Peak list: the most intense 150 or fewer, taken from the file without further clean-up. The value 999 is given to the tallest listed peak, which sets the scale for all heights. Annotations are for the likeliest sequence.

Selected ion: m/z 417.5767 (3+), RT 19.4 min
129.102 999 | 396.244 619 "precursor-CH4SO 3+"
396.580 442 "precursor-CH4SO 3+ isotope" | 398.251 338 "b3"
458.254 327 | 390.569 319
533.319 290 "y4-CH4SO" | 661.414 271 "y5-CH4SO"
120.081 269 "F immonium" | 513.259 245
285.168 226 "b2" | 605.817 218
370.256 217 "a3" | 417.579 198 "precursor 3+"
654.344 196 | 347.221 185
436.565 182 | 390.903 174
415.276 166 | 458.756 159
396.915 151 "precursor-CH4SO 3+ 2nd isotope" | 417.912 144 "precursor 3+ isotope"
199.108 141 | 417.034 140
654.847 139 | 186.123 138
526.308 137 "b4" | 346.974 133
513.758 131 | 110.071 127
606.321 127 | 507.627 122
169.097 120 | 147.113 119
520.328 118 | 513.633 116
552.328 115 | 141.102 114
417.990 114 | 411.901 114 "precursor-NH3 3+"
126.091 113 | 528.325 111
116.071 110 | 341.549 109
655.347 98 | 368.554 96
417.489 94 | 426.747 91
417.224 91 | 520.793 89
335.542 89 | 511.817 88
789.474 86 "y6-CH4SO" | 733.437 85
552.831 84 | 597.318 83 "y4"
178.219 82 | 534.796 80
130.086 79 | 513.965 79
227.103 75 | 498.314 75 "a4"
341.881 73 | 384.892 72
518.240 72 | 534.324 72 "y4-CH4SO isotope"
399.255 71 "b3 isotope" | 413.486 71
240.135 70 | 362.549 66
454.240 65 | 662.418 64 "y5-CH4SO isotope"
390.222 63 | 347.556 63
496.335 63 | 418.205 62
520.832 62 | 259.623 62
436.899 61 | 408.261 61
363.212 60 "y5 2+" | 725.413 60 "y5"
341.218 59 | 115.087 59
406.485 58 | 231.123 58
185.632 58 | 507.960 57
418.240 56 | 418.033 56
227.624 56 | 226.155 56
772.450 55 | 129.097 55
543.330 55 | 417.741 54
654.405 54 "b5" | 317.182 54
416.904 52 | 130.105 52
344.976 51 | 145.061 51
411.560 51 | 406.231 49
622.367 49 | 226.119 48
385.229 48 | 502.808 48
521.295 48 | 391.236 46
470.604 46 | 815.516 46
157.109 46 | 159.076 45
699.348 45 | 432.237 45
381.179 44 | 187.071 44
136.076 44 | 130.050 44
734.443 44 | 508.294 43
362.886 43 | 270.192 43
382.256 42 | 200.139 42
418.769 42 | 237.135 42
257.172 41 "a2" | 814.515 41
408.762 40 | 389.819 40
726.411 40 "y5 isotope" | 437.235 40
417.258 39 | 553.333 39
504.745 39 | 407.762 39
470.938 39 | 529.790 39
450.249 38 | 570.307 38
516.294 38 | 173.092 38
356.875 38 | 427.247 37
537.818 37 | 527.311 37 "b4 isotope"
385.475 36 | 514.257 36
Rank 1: RQIQKM[+15.9949]RKF
Assignment confidence: almost certain, 99%
PTMs: oxidation on M6
Formula: C54H95N19O13S
Theoretical neutral mass: 1249.7077 Da
Mass error: +0.4 ppm
Bonds covered: 4 of 8
Observed mass: 1249.708 Da
Order not shown by the fragments: R1-Q2, M6-F9

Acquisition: Taxon: Homo sapiens. Sample details: extract: HLA-I bound peptides (immunoprecipitation). The peptides were measured without protease digestion. Run on Orbitrap Fusion Lumos, fragmented with HCD.